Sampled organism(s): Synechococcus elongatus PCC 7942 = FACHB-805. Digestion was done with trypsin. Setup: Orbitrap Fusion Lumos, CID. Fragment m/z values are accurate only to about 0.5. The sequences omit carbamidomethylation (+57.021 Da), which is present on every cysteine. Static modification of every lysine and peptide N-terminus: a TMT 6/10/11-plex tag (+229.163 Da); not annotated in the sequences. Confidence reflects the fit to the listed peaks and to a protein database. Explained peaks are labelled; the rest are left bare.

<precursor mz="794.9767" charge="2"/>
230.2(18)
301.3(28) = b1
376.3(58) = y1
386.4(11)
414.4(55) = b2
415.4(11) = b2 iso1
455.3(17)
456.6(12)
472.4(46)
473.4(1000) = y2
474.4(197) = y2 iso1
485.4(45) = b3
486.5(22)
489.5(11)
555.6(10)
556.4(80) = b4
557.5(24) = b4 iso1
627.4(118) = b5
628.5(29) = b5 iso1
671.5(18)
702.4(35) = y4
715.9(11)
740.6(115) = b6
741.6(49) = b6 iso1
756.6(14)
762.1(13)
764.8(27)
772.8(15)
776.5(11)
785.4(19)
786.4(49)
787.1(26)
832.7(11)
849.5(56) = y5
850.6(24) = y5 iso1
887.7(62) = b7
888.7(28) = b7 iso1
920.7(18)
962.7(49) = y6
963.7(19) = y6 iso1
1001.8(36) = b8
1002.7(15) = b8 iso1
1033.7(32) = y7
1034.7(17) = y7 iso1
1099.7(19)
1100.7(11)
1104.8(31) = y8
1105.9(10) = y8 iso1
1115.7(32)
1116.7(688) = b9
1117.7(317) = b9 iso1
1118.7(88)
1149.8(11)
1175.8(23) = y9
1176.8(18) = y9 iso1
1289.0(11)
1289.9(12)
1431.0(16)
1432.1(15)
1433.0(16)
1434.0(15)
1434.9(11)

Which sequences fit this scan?
AIAAALFNDPK, 0.99

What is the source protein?
Extracellular solute-binding protein, family 3 (Synpcc7942_0246, Q31RP1), residues 84 to 94.

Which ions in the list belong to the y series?
y1, y2, y4, y5, y6, y7, y8 and y9.